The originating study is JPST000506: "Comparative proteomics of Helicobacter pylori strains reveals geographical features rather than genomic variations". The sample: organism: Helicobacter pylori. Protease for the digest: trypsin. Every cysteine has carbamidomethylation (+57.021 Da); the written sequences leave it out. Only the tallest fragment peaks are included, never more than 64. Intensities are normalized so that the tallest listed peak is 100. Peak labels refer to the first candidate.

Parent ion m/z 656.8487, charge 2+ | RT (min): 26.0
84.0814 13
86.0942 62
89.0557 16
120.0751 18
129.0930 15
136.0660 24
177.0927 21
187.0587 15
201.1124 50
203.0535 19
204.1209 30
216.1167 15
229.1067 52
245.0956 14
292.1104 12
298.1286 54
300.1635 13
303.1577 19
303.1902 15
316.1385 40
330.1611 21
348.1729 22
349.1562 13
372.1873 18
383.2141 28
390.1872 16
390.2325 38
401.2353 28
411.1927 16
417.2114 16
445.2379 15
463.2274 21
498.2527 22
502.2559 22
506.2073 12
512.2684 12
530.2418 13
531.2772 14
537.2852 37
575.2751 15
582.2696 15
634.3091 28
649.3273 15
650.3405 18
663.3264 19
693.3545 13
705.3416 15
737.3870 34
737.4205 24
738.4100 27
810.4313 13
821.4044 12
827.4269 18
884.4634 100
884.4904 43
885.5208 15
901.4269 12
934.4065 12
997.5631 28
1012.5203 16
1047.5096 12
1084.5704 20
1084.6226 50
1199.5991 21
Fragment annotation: K-NH3 immonium = 84.08, L/I immonium = 86.09, y4 = 390.23, b6 = 663.33, y7 = 737.42, y8 = 884.49, y9 = 997.56, y10 = 1084.62
Hits:
* LDSLFSLFSVGK (50%)
* IDSLFSLFSVGK (50%)